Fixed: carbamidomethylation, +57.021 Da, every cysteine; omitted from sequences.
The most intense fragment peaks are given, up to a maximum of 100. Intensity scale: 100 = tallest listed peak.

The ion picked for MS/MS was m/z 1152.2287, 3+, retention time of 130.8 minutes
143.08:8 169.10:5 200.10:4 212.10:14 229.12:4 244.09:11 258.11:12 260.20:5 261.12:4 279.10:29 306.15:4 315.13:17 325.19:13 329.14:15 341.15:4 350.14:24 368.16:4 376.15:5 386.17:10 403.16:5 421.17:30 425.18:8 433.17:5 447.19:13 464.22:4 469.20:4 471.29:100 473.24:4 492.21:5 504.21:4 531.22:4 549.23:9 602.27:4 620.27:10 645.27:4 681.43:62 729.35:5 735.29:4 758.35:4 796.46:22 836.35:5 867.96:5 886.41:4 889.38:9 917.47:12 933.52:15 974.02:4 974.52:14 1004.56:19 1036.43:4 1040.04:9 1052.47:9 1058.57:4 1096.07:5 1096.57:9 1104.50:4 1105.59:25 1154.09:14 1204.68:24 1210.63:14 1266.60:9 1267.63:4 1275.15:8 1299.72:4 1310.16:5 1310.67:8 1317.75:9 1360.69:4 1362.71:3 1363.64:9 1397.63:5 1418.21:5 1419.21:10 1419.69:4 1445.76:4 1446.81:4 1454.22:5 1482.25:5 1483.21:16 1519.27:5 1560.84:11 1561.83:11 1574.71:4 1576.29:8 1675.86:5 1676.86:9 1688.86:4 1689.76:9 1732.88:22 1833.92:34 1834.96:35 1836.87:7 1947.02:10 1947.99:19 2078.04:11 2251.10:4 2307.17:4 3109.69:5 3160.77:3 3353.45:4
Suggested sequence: AAYDAGADTAELDLMITGDDQIVTAHDPIPNIK
Estimated confidence: very high
PTMs: none
Molecular formula: C149H236N38O54S
Calculated monoisotopic mass: 3453.6610 Da
Mass error: +1.0 ppm
Share of listed intensity explained: 64%
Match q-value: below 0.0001
From protein: UgpQ protein (ugpQ, Q6MJG0)
Protein's organism: Bdellovibrio bacteriovorus
Precursor neutral mass: 3453.664 Da
Fragment annotation: 471.29 (y4), 681.43 (y6), 1833.92 (y17), 421.17 (b4), 279.10 (YD internal), 1105.59 (y10), 350.14 (AYD internal), 1204.68 (y11), 1732.88 (y16), 796.46 (y7), 1004.56 (y9), 315.13 (DAGA internal), 933.52 (y8), 212.10 (PN internal), 325.19 (IPN internal), 917.47 (y17++), 2078.04 (y19), 244.09 (DQ internal), 1560.84 (y14), 620.27 (b7), 1947.02 (y18), 889.38 (b10-H2O), 1676.86 (y15 iso1), 1096.57 (y20++ iso1), 1317.75 (y12), 549.23 (b6), 1310.67 (y24++ iso1), 425.18 (TAHD internal), 143.08 (b2), 492.21 (b5), 260.20 (y2), 836.35 (b9), 1675.86 (y15), 1482.25 (y28++), 1418.21 (y26++), 1310.16 (y24++), 1096.07 (y20++), 403.16 (b4-H2O), 464.22 (a5), 1299.72 (y12-H2O), 473.24 (LDLM internal), 1360.69 (y25++), 735.29 (b8), 306.15 (b3), 200.10 (AGA internal), 974.02 (y18++), 531.22 (b6-H2O), 229.12 (LD internal), 1036.43 (b11)

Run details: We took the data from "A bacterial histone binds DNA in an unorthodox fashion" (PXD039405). Experimental condition: organism: Bdellovibrio bacteriovorus; material: cells; extract: whole cell extract; method: Q Exactive, HCD, 120 min gradient. Digestion of the proteins employed trypsin. Fragmentation method: HCD.